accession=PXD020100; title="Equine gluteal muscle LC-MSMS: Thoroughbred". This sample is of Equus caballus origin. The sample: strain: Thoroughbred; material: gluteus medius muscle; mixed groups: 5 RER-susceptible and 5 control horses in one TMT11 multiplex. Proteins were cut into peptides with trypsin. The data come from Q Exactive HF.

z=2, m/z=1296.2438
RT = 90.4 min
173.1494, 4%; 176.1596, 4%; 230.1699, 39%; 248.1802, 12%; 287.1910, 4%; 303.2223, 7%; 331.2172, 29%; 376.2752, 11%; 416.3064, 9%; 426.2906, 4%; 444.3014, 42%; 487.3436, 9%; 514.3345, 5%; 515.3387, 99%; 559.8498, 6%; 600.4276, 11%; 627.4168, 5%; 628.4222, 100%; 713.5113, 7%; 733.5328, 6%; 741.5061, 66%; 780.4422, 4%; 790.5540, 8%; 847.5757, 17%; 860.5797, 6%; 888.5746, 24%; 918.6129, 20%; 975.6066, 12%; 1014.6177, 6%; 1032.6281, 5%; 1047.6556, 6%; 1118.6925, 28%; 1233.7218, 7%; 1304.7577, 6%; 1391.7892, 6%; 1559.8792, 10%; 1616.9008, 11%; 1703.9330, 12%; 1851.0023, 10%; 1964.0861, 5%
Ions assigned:
  376.28 y1 +K[+229.1629]
  733.53 y2 +K[+229.1629]
  790.55 y3 +G
  847.58 y4 +G
  918.61 y5 +A
  1047.66 y6 +E
  1118.69 y7 +A
  1233.72 y8 +D
  1304.76 y9 +A
  1391.79 y10 +S
  1559.88 y12 +PA
  780.44 y12^2
  1616.90 y13 +G
  1703.93 y14 +S
  1851.00 y15 +F
  1964.09 y16 +L
  331.22 b1 +[+229.1629]-T
  444.30 b2 +L
  515.34 b3 +A
  628.42 b4 +L
  741.51 b5 +L
  888.57 b6 +F
  975.61 b7 +S
  1032.63 b8 +G
  426.29 b2-H2O
  1014.62 b8-H2O
  303.22 a1
  416.31 a2
  487.34 a3
  600.43 a4
  713.51 a5
  860.58 a6
  230.17 cleaved tag
What it could be:
1) [+229.1629]-TLALLFSGPASADAEAGGK[+229.1629]K[+229.1629] (99%)
Calculated monoisotopic mass: 2590.4939 Da
Error: -8.0 ppm
Source protein: Myosin-1 (MYH1, Q8MJV0)
Location: 619-638
Species: Equus caballus
Order not shown by the fragments: P9-A10